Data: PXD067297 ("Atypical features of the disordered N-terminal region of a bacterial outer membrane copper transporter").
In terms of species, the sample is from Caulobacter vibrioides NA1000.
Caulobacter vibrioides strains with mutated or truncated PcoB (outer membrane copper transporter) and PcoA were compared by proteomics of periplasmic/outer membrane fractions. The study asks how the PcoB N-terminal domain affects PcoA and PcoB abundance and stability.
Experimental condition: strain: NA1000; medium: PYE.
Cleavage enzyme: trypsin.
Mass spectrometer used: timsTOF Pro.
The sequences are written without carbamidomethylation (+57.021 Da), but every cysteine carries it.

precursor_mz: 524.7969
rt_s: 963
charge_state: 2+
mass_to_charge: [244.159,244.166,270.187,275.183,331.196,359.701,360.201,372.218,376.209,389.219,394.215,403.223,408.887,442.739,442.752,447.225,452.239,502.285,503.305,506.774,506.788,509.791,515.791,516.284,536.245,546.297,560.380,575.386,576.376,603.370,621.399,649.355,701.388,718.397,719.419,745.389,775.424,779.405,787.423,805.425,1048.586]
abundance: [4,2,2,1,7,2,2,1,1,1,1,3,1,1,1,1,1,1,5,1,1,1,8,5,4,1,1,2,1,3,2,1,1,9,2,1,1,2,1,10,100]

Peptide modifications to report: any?
Modifications to report: none.

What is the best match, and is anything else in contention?
RIPHVDSPK (confidence 90%)

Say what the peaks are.
ion	m/z
y2	244.17
b2	270.19
y3	331.20
b6++	359.70
b7-H2O++	394.22
b7++	403.22
b8-H2O++	442.74
prec-H2O++	515.79
prec-NH3++	516.28
int PHVDS	536.25
b5	603.37
b6	718.40
y7	779.41
b7-H2O	787.42
b7	805.43
prec	1048.59